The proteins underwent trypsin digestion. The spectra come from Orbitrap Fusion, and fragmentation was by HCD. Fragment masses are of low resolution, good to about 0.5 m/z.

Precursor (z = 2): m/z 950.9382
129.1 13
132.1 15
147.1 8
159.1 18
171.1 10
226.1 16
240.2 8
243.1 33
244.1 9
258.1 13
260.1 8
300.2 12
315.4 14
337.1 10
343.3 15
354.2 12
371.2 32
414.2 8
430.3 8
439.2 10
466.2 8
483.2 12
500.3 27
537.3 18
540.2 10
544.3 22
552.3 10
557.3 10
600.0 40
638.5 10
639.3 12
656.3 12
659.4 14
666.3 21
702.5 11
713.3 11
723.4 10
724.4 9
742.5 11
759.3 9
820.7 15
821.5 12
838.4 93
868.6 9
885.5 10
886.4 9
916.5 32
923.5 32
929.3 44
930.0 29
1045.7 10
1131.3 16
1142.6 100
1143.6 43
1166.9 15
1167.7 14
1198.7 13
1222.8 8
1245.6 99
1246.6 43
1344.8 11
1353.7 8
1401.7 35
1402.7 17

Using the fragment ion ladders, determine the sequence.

In neutral form, the 2+ precursor at m/z 950.9382 has a mass of 1899.862 Da.

The y ions, taken from the C-terminus, build up from water plus a proton (19.018):
y1 147.1: +128.1 = K/Q
y3 343.3: +196.2 = a gap that may be P + V (this step gives no order)
y4 430.3: +87.0 = S
y5 544.3: +114.0 = N
y6 659.4: +115.1 = D
y ion 916.5: +257.1 = a gap that may be A + W, or E + K/Q, or R + T (this step gives no order)
y ion 1045.7: +129.2 = E
y ion 1142.6: +96.9 = P
y ion 1245.6: +103.0 = C
y ion 1344.8: +99.2 = V
y ion 1401.7: +56.9 = G
Difference between MH+ and the last y ion: 499.2 = an open gap

The b ladder begins at 1.007 (a proton) and is read from the N-terminus:
b2 243.1: +242.1 = a gap that may be E + L/I, or K/Q + N (this step gives no order)
b3 371.2: +128.1 = K/Q
b4 500.3: +129.1 = E
b5 557.3: +57.0 = G
b6 656.3: +99.0 = V
b7 759.3: +103.0 = C

What the steps support is [gap 242.1](K/Q)EGVCPE[gap 257.1]DNS[gap 196.2](K/Q); they leave the rest open.

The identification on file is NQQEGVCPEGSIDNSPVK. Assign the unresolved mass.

- NQ: calculated 242.102, observed 242.1
- GSI: calculated 257.138, observed 257.1
- PV: calculated 196.121, observed 196.2
Total: 1899.863 Da calculated, 1899.862 Da from the precursor.

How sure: 99%
Peaks accounted for: 1142.6: y11, 1245.6: y12, 838.4: b8-H2O, 1143.6: y11 M+1, 1246.6: y12 M+1, 1401.7: y14, 243.1: b2, 371.2: b3, 916.5: y9, 500.3: b4, 544.3: y5, 1402.7: y14 M+1, 226.1: b2-NH3, 343.3: y3, 659.4: y6, 129.1: y1-H2O, 354.2: b3-NH3, 483.2: b4-NH3, 639.3: b6-NH3, 656.3: b6, 1344.8: y13, 742.5: b7-NH3, 1045.7: y10, 557.3: b5, 638.5: b6-H2O, 540.2: b5-NH3, 759.3: b7, 430.3: y4, 147.1: y1